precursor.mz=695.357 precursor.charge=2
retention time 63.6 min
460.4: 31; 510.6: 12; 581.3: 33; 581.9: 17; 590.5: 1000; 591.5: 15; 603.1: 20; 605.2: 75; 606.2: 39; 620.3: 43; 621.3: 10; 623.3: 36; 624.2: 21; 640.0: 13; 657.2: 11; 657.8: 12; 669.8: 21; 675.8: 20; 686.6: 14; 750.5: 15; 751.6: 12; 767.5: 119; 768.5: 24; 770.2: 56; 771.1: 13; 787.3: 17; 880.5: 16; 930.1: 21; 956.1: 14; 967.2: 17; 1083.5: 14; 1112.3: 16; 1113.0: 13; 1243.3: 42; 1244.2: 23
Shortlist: {"[Gln->pyro-Glu]-QVPDSLFC[Carbamidomethyl]SLLK": "99%"}
Calculated mass: 1388.7010 Da | Matched intensity: 81% | Organism: Mus musculus | Order not fixed by the main ion series: Q1-V2, P3-L6, S9-L11
Ions assigned:
590.5,y10(2+)
767.5,y6
605.2,b6-H2O
770.2,b7
620.3,y5
1243.3,b11
623.3,b6
581.3,y10-H2O(2+)
460.4,y4
768.5,y6 13C
1244.2,b11 13C
930.1,b8
771.1,b7 13C
621.3,y5 13C

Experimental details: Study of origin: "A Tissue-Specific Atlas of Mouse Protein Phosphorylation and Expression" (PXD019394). The sample material stems from Mus musculus. Experimental condition: run type: fraction series; material: testis; extract: phosphopeptides, SCX-IMAC enrichment; fraction: 7. Protease: trypsin. Instrument = LTQ Orbitrap; fragmentation = CID. Low-resolution MS/MS; allow 0.5 m/z on fragment masses.